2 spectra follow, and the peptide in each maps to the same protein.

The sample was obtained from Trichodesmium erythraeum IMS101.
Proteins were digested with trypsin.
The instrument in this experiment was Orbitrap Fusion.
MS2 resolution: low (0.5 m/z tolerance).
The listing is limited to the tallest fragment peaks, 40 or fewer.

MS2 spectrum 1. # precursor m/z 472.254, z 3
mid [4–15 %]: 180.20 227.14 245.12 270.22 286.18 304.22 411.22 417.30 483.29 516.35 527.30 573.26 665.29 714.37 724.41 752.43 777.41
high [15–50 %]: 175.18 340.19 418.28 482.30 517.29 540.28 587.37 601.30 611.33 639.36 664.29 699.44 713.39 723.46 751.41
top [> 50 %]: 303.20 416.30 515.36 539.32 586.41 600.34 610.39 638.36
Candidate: RLPDGVIM[Oxidation]VDQR
Reliability: 99%
Annotation: 175.18 (y1), 270.22 (b2), 286.18 (y2-NH3), 303.20 (y2), 418.28 (y3), 482.30 (b4), 483.29 (b4 13C), 517.29 (y4), 539.32 (b5), 540.28 (b5 13C), 573.26 (y10^2), 638.36 (b6), 639.36 (b6 13C), 664.29 (y5), 665.29 (y5 13C), 751.41 (b7), 752.43 (b7 13C), 777.41 (y6)

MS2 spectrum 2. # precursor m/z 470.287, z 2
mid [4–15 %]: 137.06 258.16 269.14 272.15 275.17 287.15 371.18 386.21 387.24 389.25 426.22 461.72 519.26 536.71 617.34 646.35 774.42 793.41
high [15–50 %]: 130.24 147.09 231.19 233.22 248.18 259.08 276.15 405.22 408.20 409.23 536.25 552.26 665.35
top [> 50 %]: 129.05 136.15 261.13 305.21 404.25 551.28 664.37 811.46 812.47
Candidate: KFLFVGTK
Reliability: 99%
Annotation: 129.05 (y1-H2O), 147.09 (y1), 248.18 (y2 or a2), 258.16 (b2-H2O), 259.08 (b2-NH3), 276.15 (b2), 287.15 (y3-H2O), 305.21 (y3), 371.18 (b3-H2O), 386.21 (y4-H2O), 389.25 (b3), 404.25 (y4), 405.22 (y4 13C), 519.26 (b4-NH3), 536.25 (b4), 551.28 (y5), 552.26 (y5 13C), 617.34 (b5-H2O), 646.35 (y6-H2O), 664.37 (y6), 793.41 (b7), 811.46 (y7)

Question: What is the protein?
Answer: Small ribosomal subunit protein uS2 (rpsB, Q116Q2).

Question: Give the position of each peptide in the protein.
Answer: KFLFVGTK (66-73), RLPDGVIMVDQR (156-167).

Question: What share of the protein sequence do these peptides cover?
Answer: Sequence coverage is 7% (20 of 272 residues).